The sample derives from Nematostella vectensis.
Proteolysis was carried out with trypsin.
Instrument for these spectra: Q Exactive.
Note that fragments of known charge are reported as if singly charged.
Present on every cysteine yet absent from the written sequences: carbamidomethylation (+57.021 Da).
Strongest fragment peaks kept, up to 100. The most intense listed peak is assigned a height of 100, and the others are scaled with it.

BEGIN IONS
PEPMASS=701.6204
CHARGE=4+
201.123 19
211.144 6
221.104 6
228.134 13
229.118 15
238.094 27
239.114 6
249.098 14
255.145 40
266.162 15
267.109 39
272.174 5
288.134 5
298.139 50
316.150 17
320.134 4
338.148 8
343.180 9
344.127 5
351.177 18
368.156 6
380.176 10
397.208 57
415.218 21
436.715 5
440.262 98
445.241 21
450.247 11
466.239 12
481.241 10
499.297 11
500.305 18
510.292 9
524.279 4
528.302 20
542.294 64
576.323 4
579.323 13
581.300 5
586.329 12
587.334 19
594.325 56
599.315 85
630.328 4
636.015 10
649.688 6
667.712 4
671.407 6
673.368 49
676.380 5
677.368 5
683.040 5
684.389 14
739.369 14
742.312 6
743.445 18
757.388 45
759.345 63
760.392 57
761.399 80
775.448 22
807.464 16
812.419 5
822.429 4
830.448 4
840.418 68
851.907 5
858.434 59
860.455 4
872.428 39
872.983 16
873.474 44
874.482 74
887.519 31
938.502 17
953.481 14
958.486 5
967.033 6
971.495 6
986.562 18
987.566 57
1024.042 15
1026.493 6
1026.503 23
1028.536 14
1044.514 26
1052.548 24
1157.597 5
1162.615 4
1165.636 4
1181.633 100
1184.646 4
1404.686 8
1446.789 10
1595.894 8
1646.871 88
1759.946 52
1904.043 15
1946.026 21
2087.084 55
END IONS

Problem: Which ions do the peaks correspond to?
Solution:
| m/z | ion |
|---|---|
| 445.241 | y5 |
| 542.294 | y6 +P |
| 599.315 | y7 +G |
| 759.345 | y8 +C |
| 380.176 | y8^2 |
| 872.428 | y9 +L |
| 436.715 | y9^2 |
| 971.495 | y10 +V |
| 1181.633 | y12 +PL |
| 1446.789 | y14 +HK |
| 1646.871 | y16 +AE |
| 1759.946 | y17 +L |
| 1946.026 | y18 +W |
| 1024.042 | y19^2 +T |
| 267.109 | b2 +HE |
| 368.156 | b3 +T |
| 481.241 | b4 +L |
| 594.325 | b5 +L |
| 757.388 | b6 +Y |
| 858.434 | b7 +T |
| 1044.514 | b8 +W |
| 1157.597 | b9 +L |
| 524.279 | y6-18 |
| 581.300 | y7-18 |
| 742.312 | y8-17 |
| 953.481 | y10-18 |
| 249.098 | b2-18 |
| 840.418 | b7-18 |
| 1026.503 | b8-18 |
| 239.114 | a2 |
| 211.144 | int. PL |
| 266.162 | int. HK |
| 288.134 | int. TW |
| 320.134 | int. AEH-18 |
| 338.148 | int. AEH |
| 466.239 | int. AEHK |

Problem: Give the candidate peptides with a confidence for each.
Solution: HETLLYTWLAEHKPLVLCGPPGSGK
Assignment confidence: near certain

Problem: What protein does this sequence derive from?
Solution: Dynein heavy chain, cytoplasmic (NEMVEDRAFT_v1g241316, A7RXA1), residues 2577 to 2601.

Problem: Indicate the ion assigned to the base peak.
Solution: m/z 1181.633, ion y12, the last 12 residues (PLVLCGPPGSGK), charge 1+.

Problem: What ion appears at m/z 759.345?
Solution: The ion y8 gives the peak at m/z 759.345; it corresponds to the last 8 residues (CGPPGSGK), charge 1+.